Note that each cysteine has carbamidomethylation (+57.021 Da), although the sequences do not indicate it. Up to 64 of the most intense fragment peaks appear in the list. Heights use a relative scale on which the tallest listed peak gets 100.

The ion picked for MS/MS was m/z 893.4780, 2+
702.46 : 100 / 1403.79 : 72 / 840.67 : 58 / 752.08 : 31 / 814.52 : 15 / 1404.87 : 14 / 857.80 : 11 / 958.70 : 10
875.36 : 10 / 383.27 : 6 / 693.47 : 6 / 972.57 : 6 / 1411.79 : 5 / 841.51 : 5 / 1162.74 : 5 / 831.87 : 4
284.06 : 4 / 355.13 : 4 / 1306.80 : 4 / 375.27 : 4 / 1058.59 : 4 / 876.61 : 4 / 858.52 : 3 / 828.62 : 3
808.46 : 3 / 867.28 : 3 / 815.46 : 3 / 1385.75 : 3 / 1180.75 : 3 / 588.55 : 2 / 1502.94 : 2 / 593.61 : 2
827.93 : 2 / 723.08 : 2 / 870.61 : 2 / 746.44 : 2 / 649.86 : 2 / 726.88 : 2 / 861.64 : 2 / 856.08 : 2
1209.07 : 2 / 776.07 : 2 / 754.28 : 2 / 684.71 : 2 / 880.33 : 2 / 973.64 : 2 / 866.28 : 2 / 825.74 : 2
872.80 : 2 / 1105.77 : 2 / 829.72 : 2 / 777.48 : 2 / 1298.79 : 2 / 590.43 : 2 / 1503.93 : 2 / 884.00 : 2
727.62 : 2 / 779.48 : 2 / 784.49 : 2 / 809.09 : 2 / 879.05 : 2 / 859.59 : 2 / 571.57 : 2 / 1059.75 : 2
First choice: VAIVPGSGFGSPENVRLS
Probability: 0.99
Formula: C79H128N22O25; Precursor error: -0.4 ppm; Intensity explained: 63%; Protein match: Aspartate aminotransferase (aspB, P53001); Position in protein: 353-370; Protein's organism: Bacillus subtilis; Residues the ladder does not order: V1-A2, G6-S7, G8-F9, G10-S11, P12-E13, N14-V15, R16-S18
Identified fragments: y3 at 375.27, y5 at 588.55, y7 at 814.52, y9 at 958.70, y11 at 1162.74, y13 at 1306.80, y14 at 1403.79, y14++ at 702.46, y15 at 1502.94, y15++ at 752.08, y16++ at 808.46, b4 at 383.27, b9 at 828.62, b11 at 972.57, b15 at 1411.79, y14-H2O at 1385.75, b13-H2O at 1180.75, y7 13C at 815.46, b9 13C at 829.72, b11 13C at 973.64, y14 13C at 1404.87, y15 13C at 1503.93

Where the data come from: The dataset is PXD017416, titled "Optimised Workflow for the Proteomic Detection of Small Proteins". Sample source (organism): Bacillus subtilis subsp. subtilis str. 168. Experimental condition: strain: 168 trp+; material: cells (intracellular proteins); extract: Lys-C digest; method: LTQ Orbitrap Elite, CID. Precursors were fragmented using CID. Expect fragment mass errors of up to 0.5 m/z.